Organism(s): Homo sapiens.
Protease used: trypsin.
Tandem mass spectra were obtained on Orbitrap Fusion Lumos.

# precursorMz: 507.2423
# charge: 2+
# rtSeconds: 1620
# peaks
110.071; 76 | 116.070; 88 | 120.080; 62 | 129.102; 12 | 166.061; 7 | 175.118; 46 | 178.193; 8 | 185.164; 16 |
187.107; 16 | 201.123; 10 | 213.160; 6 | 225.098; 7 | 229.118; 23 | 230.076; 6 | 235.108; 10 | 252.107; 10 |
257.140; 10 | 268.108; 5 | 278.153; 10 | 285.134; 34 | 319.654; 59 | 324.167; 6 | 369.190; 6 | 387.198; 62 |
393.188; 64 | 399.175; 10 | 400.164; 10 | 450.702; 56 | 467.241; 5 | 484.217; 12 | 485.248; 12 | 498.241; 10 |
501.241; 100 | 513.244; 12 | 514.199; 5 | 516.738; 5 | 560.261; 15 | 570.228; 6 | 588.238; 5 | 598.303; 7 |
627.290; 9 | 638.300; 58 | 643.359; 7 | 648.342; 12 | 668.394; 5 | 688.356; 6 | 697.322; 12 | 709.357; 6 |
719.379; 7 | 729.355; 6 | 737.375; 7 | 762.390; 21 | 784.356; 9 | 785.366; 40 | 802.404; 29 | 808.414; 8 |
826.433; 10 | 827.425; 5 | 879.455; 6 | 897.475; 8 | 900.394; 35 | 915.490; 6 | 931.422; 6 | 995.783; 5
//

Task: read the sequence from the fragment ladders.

The precursor appears at m/z 507.2423 with charge 2+; its neutral mass is 1012.470 Da.

The y ions, taken from the C-terminus, build up from water plus a proton (19.018):
y1 175.118: +156.100 = R
y3 387.198: +212.080 = a gap consistent with D + P
y4 501.241: +114.043 = N
y5 638.300: +137.059 = H
y6 785.366: +147.066 = F
y7 900.394: +115.028 = D
Remainder from the last y ion to MH+: 113.08 = L/I

Reading from the N-terminal end, the b series starts at a proton (1.007):
b2 229.118: +228.111 = a gap consistent with D + L/I, or E + V, or M + P
b4 513.244: +284.126 = a gap consistent with F + H
b5 627.290: +114.046 = N
Remainder from the last b ion to MH+ minus water: 368.18 = a gap (residues unknown)

These steps get as far as LDFHN(212.080 Da)R, leaving the gaps open. Leu and Ile weigh the same, so both are written L.

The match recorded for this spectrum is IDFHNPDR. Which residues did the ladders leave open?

212.080 Da is PD, whose residues add up to 212.080.
Peptide mass: 1012.473 Da (calculated).

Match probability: 0.99
Fragment ions:
501.24  y(4)
110.07  imm(H)
393.19  y(6)^2
387.20  y(3)
120.08  imm(F)
319.65  y(5)^2
638.30  y(5)
450.70  y(7)^2
175.12  y(1)
785.37  y(6)
900.39  y(7)
285.13  int. FH
229.12  b(2)
513.24  b(4)
484.22  y(4)-NH3
485.25  a(4)
399.18  int. FHN
400.16  int. DFH
252.11  int. HN
201.12  a(2)
498.24  parent-H2O^2
257.14  int. FH-CO
627.29  b(5)
369.19  y(3)-H2O